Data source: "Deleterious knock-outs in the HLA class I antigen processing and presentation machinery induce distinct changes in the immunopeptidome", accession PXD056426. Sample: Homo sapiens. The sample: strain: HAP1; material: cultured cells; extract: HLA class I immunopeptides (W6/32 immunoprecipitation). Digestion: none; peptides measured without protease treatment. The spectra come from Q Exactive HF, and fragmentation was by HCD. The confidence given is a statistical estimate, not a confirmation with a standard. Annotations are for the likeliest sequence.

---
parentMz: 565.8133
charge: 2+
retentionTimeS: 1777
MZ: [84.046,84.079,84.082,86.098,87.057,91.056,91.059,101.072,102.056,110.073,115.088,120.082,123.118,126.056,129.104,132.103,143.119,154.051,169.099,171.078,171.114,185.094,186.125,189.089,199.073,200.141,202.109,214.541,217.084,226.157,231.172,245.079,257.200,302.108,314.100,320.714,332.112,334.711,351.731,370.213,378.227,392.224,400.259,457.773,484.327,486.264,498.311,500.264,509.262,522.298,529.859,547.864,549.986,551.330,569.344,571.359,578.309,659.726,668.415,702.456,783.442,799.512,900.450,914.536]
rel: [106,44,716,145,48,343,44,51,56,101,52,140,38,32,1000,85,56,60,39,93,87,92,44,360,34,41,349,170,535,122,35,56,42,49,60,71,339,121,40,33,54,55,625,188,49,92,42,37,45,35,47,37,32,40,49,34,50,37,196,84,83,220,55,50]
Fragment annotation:
* 132.103 = y1 +L
* 231.172 = y2 +V
* 702.456 = y7
* 351.731 = y7++
* 799.512 = y8 +P
* 400.259 = y8++
* 914.536 = y9 +D
* 457.773 = y9++
* 522.298 = y10++ +E
* 217.084 = b2 +SE
* 332.112 = b3 +D
* 900.450 = b9
* 500.264 = b10++ +V
* 199.073 = b2-H2O
* 314.100 = b3-H2O
* 189.089 = a2
* 370.213 = internal PSGK
* 498.311 = internal PSGKK
* 569.344 = internal PSGKKA
* 84.046 = imm(E-H2O)
* 84.082 = imm(K-NH3)
* 86.098 = imm(L/I)
* 102.056 = imm(E)
Peptide: SEDPSGKKAVL 99%
Mods: none
Backbone bonds with an ion: 6 of 10
Protein: Atypical kinase COQ8A, mitochondrial (COQ8A, Q8NI60)
Position in protein: 239-249
Protein's organism: Homo sapiens
Order not fixed by the main ion series: S5-A9